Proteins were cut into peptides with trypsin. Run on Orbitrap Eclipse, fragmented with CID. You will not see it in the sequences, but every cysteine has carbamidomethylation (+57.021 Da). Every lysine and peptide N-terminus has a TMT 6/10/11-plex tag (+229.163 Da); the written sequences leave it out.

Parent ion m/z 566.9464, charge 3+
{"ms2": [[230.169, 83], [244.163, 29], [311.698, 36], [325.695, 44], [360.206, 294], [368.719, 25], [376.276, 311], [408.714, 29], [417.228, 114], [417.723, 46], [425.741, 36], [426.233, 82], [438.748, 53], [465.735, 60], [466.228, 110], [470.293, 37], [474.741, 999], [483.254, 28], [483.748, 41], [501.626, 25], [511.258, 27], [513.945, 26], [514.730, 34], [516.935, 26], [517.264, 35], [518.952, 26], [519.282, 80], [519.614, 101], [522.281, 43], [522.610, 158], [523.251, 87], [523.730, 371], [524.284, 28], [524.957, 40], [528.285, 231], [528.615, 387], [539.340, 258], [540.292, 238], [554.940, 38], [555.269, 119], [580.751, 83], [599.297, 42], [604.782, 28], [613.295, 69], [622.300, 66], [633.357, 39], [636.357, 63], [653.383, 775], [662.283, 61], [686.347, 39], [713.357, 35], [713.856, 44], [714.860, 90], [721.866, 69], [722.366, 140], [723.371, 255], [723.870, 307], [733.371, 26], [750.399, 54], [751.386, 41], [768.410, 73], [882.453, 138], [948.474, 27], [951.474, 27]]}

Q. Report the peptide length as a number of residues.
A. Length: 9 residues.

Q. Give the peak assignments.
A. 376.28: y1 +K, 539.34: y2 +Y, 653.38: y3 +N, 768.41: y4 +D, 882.45: y5 +N, 244.16: b2 2+ +RT, 325.70: b3 2+ +Y, 523.73: b6 2+ +S(ph)ND, 580.75: b7 2+ +N, 662.28: b8 2+ +Y, 636.36: y3-NH3, 750.40: y4-H2O, 751.39: y4-NH3, 951.47: y6-H3PO4, 470.29: b2-NH3, 633.36: b3-NH3, 360.21: b4-H3PO4 2+, 417.23: b5-H3PO4 2+, 948.47: b6-H3PO4, 474.74: b6-H3PO4 2+, 613.30: b8-H3PO4 2+, 230.17: intact tag

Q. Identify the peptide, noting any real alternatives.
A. RTYS(ph)NDNYK - near certain, 99%

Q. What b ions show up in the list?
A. b2, b3, b6, b7 and b8.

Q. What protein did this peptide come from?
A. Uncharacterized protein (PF3D7_0717600, A0A143ZVJ7), residues 61 to 69.

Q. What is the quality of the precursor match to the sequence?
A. The calculated m/z comes out at 566.9466, for an error of -0.4 ppm.